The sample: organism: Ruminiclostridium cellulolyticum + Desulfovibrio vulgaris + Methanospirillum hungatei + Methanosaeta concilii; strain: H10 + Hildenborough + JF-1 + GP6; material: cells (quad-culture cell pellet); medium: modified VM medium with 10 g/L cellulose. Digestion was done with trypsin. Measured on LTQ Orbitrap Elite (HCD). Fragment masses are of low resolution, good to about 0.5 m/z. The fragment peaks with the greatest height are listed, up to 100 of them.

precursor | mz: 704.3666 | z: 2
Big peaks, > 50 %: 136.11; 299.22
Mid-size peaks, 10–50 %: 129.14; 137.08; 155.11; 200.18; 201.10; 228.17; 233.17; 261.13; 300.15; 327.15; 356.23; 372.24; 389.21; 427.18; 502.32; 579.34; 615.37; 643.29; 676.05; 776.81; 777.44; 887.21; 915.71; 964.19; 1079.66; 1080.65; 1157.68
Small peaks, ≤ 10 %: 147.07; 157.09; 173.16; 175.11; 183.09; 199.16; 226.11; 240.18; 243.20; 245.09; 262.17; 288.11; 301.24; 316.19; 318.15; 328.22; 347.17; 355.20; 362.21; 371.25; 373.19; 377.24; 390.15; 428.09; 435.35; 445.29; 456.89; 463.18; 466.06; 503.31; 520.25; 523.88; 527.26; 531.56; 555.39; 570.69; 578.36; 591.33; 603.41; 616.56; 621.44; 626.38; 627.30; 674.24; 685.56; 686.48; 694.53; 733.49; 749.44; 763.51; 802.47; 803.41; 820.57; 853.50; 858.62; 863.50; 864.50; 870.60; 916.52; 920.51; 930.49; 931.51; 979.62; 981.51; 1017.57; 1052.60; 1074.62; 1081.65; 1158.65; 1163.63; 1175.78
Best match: NLQAKPAFFGTVD (99%)
PTMs: none | Molecular formula: C65H98N16O19 | Calculated mass: 1406.7194 Da | Intensity explained: 17% | Backbone bonds with an ion: 8 of 12 | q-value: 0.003 | From protein: Beta-xylanase (Ccel_2320, B8I5C0) | Location: 679-691 | Measured neutral mass: 1406.719 Da | Cleavage: one end was not made by the enzyme | Order taken from the database: N1-L2, P6-F8, V12-D13
Ions assigned: {"a2": 200.18, "b2": 228.17, "y2": 233.17, "y3-H2O": 316.19, "b3": 356.23, "b4": 427.18, "y5-H2O": 520.25, "b5": 555.39, "b8": 870.60, "y9": 981.51, "b9": 1017.57, "y10": 1052.60, "b10": 1074.62, "b11-H2O": 1157.68, "y11-NH3": 1163.63, "b11": 1175.78}